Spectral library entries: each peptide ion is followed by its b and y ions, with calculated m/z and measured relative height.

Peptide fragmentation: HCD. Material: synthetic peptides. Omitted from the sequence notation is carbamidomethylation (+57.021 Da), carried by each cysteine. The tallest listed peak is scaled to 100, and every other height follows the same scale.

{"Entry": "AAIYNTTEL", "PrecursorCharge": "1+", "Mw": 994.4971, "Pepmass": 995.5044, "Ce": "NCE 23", "peakList": [[864.410, 100, "b8+"], [853.430, 18, "y7+"], [740.346, 58, "y6+"], [735.367, 46, "b7+"], [634.320, 72, "b6+"], [577.283, 41, "y5+"], [533.272, 41, "b5+"], [463.240, 9, "y4+"], [419.229, 15, "b4+"], [362.192, 9, "y3+"], [261.145, 3, "y2+"], [256.166, 23, "b3+"]]}

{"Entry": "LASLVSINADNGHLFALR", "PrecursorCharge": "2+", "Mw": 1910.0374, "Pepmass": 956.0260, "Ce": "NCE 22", "peakList": [[1736.933, 12, "b17+"], [1623.849, 5, "b16+"], [1552.812, 16, "b15+"], [1526.807, 20, "y14+"], [1427.739, 100, "y13+"], [1405.743, 21, "b14+"], [1340.707, 28, "y12+"], [1292.659, 15, "b13+"], [1227.623, 96, "y11+"], [1113.580, 35, "y10+"], [1042.543, 27, "y9+"], [984.536, 10, "b10+"], [927.516, 34, "y8+"], [899.484, 4, "y17++"], [869.509, 3, "b9+"], [863.965, 47, "y16++"], [820.449, 12, "y15++"], [813.473, 12, "y7+"], [798.472, 3, "b8+"], [763.907, 31, "y14++"], [756.452, 4, "y6+"], [714.373, 39, "y13++"], [684.429, 5, "b7+"], [619.393, 15, "y5+"], [571.345, 13, "b6+"], [506.309, 19, "y4+"], [484.313, 26, "b5+"], [385.245, 16, "b4+"], [359.240, 20, "y3+"], [288.203, 11, "y2+"], [272.160, 11, "b3+"], [185.128, 4, "b2+"], [175.119, 18, "y1+"]]}

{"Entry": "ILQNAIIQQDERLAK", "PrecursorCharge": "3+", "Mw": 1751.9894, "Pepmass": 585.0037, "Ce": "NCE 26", "peakList": [[1213.690, 1, "y10+"], [1100.606, 5, "y9+"], [987.522, 5, "y8+"], [859.463, 3, "y7+"], [820.460, 40, "y14++"], [803.949, 1, "b14++"], [763.918, 100, "y13++"], [731.405, 2, "y6+"], [699.889, 39, "y12++"], [653.398, 1, "b6+"], [642.867, 11, "y11++"], [616.378, 3, "y5+"], [607.349, 13, "y10++"], [550.807, 10, "y9++"], [540.314, 3, "b5+"], [494.265, 3, "y8++"], [487.335, 1, "y4+"], [469.277, 1, "b4+"], [430.235, 1, "y7++"], [355.234, 4, "b3+"], [331.234, 1, "y3+"], [308.692, 1, "y5++"], [227.175, 16, "b2+"], [218.150, 1, "y2+"], [147.113, 2, "y1+"]]}

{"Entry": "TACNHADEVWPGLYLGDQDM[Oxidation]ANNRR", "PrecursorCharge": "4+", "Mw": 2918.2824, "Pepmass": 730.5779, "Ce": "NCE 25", "peakList": [[1338.553, 1, "b12+"], [1184.479, 15, "b10+"], [1020.464, 1, "y8+"], [1010.987, 1, "y17++"], [998.400, 36, "b9+"], [961.452, 5, "y16++"], [916.406, 2, "y23+++"], [899.331, 9, "b8+"], [868.413, 100, "y15++"], [819.886, 18, "y14++"], [807.854, 1, "b14++"], [791.376, 6, "y13++"], [777.378, 1, "y6+"], [770.289, 2, "b7+"], [734.833, 17, "y12++"], [726.322, 3, "b13++"], [669.780, 1, "b12++"], [655.262, 1, "b6+"], [653.302, 9, "y11++"], [641.304, 15, "y16+++"], [596.760, 13, "y10++"], [592.743, 14, "b10++"], [584.225, 3, "b5+"], [579.278, 85, "y15+++"], [568.249, 1, "y9++"], [510.736, 3, "y8++"], [499.703, 5, "b9++"], [490.225, 1, "y12+++"], [450.169, 3, "b8++"], [389.193, 2, "y6++"], [385.648, 1, "b7++"], [187.107, 1, "y4+++"], [175.119, 1, "y1+"], [173.092, 2, "b2+"]]}

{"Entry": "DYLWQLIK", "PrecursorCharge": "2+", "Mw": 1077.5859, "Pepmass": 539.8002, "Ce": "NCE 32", "peakList": [[963.566, 1, "y7+"], [932.488, 1, "b7+"], [819.404, 2, "b6+"], [800.503, 75, "y6+"], [706.320, 1, "b5+"], [687.419, 100, "y5+"], [578.261, 3, "b4+"], [501.340, 25, "y4+"], [482.287, 1, "y7++"], [400.755, 6, "y6++"], [392.182, 10, "b3+"], [373.281, 24, "y3+"], [344.213, 1, "y5++"], [279.098, 81, "b2+"], [260.197, 15, "y2+"], [147.113, 27, "y1+"]]}

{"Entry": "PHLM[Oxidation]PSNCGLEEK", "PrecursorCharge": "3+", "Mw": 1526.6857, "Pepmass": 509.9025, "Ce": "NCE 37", "peakList": [[849.377, 26, "y7+"], [793.366, 12, "b7+"], [735.334, 24, "y6+"], [575.304, 55, "y5+"], [518.282, 18, "y4+"], [495.238, 81, "b4+"], [405.198, 26, "y3+"], [397.187, 8, "b7++"], [348.203, 42, "b3+"], [276.155, 32, "y2+"], [248.123, 9, "b4++"], [235.119, 100, "b2+"], [147.113, 57, "y1+"]]}

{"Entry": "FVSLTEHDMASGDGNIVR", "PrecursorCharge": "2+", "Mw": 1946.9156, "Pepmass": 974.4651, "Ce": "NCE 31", "peakList": [[1701.786, 13, "y16+"], [1614.754, 8, "y15+"], [1501.670, 43, "y14+"], [1400.622, 41, "y13+"], [1390.594, 6, "b13+"], [1271.580, 96, "y12+"], [1134.521, 97, "y11+"], [1131.514, 12, "b10+"], [1060.477, 12, "b9+"], [1019.494, 85, "y10+"], [929.436, 34, "b8+"], [900.931, 6, "y17++"], [888.453, 58, "y9+"], [851.397, 53, "y16++"], [817.416, 55, "y8+"], [807.881, 16, "y15++"], [751.339, 27, "y14++"], [730.384, 26, "y7+"], [677.350, 5, "b6+"], [673.363, 7, "y6+"], [636.294, 45, "y12++"], [558.336, 100, "y5+"], [548.308, 8, "b5+"], [387.271, 5, "y3+"], [334.176, 41, "b3+"], [274.187, 5, "y2+"], [247.144, 34, "b2+"], [175.119, 27, "y1+"]]}

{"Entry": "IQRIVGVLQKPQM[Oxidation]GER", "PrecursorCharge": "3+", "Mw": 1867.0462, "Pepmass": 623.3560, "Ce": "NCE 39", "peakList": [[1135.731, 14, "b10+"], [1007.636, 41, "b9+"], [989.483, 7, "y8+"], [879.577, 49, "b8+"], [861.425, 13, "y7+"], [766.493, 100, "b7+"], [733.330, 71, "y6+"], [667.425, 64, "b6+"], [636.277, 15, "y5+"], [610.404, 8, "b5+"], [511.335, 8, "b4+"], [508.218, 7, "y4+"], [431.216, 6, "y7++"], [398.251, 23, "b3+"], [367.169, 19, "y6++"], [361.183, 13, "y3+"], [334.216, 4, "b6++"], [256.171, 5, "b4++"], [242.150, 23, "b2+"], [181.095, 6, "y3++"], [175.119, 47, "y1+"]]}

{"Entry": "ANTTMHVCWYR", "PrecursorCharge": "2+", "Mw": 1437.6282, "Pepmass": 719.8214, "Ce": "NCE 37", "peakList": [[1253.555, 17, "y9+"], [1152.508, 29, "y8+"], [1051.460, 52, "y7+"], [920.420, 100, "y6+"], [783.361, 91, "y5+"], [755.350, 5, "b7+"], [684.303, 82, "y10++"], [684.292, 82, "y4+"], [656.282, 8, "b6+"], [627.281, 6, "y9++"], [576.758, 4, "y8++"], [526.234, 5, "y7++"], [524.262, 15, "y3+"], [460.713, 36, "y6++"], [388.183, 2, "b4+"], [338.182, 14, "y2+"], [287.135, 13, "b3+"], [186.087, 39, "b2+"], [175.119, 30, "y1+"]]}

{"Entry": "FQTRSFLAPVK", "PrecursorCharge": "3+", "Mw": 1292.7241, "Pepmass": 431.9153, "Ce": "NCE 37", "peakList": [[951.505, 14, "b8+"], [880.468, 13, "b7+"], [767.383, 20, "b6+"], [761.456, 4, "y7+"], [674.424, 1, "y6+"], [620.315, 26, "b5+"], [573.835, 7, "y10++"], [533.283, 6, "b4+"], [527.355, 5, "y5+"], [509.806, 14, "y9++"], [440.737, 1, "b7++"], [414.271, 26, "y4+"], [384.195, 1, "b6++"], [377.182, 1, "b3+"], [343.234, 77, "y3+"], [310.661, 4, "b5++"], [276.134, 11, "b2+"], [267.145, 4, "b4++"], [246.181, 31, "y2+"], [172.121, 5, "y3++"], [147.113, 100, "y1+"]]}

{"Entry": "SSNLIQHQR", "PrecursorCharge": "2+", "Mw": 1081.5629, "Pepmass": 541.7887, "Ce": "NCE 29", "peakList": [[908.506, 19, "y7+"], [794.463, 27, "y6+"], [681.379, 100, "y5+"], [568.295, 97, "y4+"], [515.282, 7, "b5+"], [498.273, 9, "y8++"], [454.757, 38, "y7++"], [440.236, 40, "y3+"], [402.198, 37, "b4+"], [397.735, 9, "y6++"], [303.178, 29, "y2+"], [289.114, 31, "b3+"], [175.119, 25, "y1+"], [175.071, 9, "b2+"]]}

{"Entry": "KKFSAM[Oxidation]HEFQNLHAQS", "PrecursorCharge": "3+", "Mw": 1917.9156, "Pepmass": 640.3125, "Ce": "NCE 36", "peakList": [[1210.560, 1, "y10+"], [1073.501, 2, "y9+"], [944.458, 5, "y8+"], [843.414, 1, "b14++"], [831.870, 2, "y14++"], [797.390, 3, "y7+"], [758.336, 3, "y13++"], [739.366, 6, "b12++"], [714.820, 3, "y12++"], [709.370, 2, "b6+"], [682.824, 8, "b11++"], [679.301, 1, "y11++"], [669.331, 5, "y6+"], [625.803, 4, "b10++"], [605.784, 2, "y10++"], [561.774, 3, "b9++"], [555.289, 3, "y5+"], [488.239, 6, "b8++"], [442.204, 17, "y4+"], [423.718, 4, "b7++"], [404.266, 3, "b3+"], [305.146, 4, "y3+"], [257.197, 10, "b2+"], [234.108, 8, "y2+"], [129.102, 100, "b2++"], [106.050, 8, "y1+"]]}